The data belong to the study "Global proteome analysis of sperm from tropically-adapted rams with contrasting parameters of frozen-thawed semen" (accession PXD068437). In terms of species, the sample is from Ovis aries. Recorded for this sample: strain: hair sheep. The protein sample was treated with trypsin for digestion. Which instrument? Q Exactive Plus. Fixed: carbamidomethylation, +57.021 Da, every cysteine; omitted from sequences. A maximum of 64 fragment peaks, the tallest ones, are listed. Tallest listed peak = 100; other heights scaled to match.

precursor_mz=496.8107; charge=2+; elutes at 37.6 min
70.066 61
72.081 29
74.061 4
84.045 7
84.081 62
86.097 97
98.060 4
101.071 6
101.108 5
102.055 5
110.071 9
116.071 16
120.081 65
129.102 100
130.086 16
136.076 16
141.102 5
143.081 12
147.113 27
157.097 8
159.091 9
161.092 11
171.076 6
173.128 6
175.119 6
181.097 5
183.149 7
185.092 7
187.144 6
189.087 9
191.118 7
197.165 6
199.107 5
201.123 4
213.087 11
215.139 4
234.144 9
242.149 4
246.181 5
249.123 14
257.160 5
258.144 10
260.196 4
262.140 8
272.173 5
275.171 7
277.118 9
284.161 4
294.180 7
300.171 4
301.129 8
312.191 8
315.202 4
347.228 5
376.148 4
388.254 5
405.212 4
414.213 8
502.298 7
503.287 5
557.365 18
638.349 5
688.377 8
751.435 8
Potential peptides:
  KLLGSFLSK | 0.80
Peaks accounted for:
70.066 61 unknown
72.081 29 unknown
74.061 4 unknown
84.045 7 unknown
84.081 62 K-NH3 immonium
86.097 97 L/I immonium
98.060 4 unknown
101.071 6 unknown
101.108 5 a1
102.055 5 unknown
110.071 9 unknown
116.071 16 unknown
120.081 65 F immonium
129.102 100 y1-H2O
130.086 16 y1-NH3
136.076 16 unknown
141.102 5 unknown
143.081 12 unknown
147.113 27 y1
157.097 8 unknown
159.091 9 unknown
161.092 11 unknown
171.076 6 unknown
173.128 6 unknown
175.119 6 unknown
181.097 5 unknown
183.149 7 unknown
185.092 7 unknown
187.144 6 unknown
189.087 9 unknown
191.118 7 unknown
197.165 6 unknown
199.107 5 unknown
201.123 4 unknown
213.087 11 unknown
215.139 4 unknown
234.144 9 y2
242.149 4 unknown
246.181 5 unknown
249.123 14 unknown
257.160 5 unknown
258.144 10 int LGS
260.196 4 unknown
262.140 8 unknown
272.173 5 unknown
275.171 7 unknown
277.118 9 unknown
284.161 4 unknown
294.180 7 unknown
300.171 4 unknown
301.129 8 unknown
312.191 8 unknown
315.202 4 unknown
347.228 5 y3
376.148 4 unknown
388.254 5 unknown
405.212 4 int LGSF
414.213 8 unknown
502.298 7 unknown
503.287 5 unknown
557.365 18 unknown
638.349 5 y6
688.377 8 unknown
751.435 8 y7